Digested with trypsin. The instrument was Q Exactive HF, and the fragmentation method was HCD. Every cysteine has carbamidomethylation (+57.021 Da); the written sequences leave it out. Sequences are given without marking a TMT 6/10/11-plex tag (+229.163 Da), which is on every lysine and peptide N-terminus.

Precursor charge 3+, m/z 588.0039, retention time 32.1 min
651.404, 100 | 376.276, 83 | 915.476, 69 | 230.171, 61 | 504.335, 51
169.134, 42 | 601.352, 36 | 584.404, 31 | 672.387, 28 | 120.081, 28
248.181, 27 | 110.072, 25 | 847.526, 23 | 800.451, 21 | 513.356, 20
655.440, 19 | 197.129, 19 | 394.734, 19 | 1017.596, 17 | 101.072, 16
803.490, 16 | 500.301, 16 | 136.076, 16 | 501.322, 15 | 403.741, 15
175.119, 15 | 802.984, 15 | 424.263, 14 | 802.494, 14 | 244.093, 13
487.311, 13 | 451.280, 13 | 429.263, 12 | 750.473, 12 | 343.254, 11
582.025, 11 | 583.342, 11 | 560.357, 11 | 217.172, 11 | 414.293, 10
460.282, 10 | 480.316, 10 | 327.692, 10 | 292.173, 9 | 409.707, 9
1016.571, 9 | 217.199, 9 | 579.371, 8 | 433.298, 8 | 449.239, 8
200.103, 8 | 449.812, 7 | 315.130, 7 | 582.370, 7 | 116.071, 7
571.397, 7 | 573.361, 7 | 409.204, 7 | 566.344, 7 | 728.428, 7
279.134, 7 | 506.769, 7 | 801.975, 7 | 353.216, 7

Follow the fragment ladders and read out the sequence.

The precursor at m/z 588.0039 with charge 3+ has a neutral mass of 1760.990 Da.

y ladder (C-terminus first), start = water + proton (19.018):
y1 376.276: +357.258 = K(+229.16)
y2 504.335: +128.059 = Q
y3 651.404: +147.069 = F
y4 750.473: +99.069 = V
y5 847.526: +97.053 = P
Remainder from the last y ion to MH+: 914.47 = residues not identified by this step

b-ion ladder, read starting at the N-terminus, from a single proton (1.007):
b2 429.263: +428.256 = a gap consistent with A + Q, after taking off the terminal +229.16
b3 500.301: +71.038 = A
b4 601.352: +101.051 = T
b5 672.387: +71.035 = A
b6 800.451: +128.064 = Q
b7 915.476: +115.025 = D

What the steps support is [428.256 Da]ATAQDPVFQK; they leave the rest open.

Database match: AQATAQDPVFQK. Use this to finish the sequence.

Gap 428.256 -> (tmt)-AQ (428.259)
The peptide's calculated mass is 1760.983 Da.

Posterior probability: 0.99
Annotation: y(3) at 651.404, y(1) at 376.276, b(7) at 915.476, intact tag at 230.171, y(2) at 504.335, int(PV-CO) at 169.134, b(4) at 601.352, b(5) at 672.387, imm F at 120.081, y(5) at 847.526, b(6) at 800.451, int(PV) at 197.129, imm Q at 101.072, b(3) at 500.301, y(5)²⁺ at 424.263, int(QD) at 244.093, y(2)-NH3 at 487.311, b(2) at 429.263, y(4) at 750.473, b(4)-H2O at 583.342, int(QA) at 200.103, int(AQD) at 315.130, a(4) at 573.361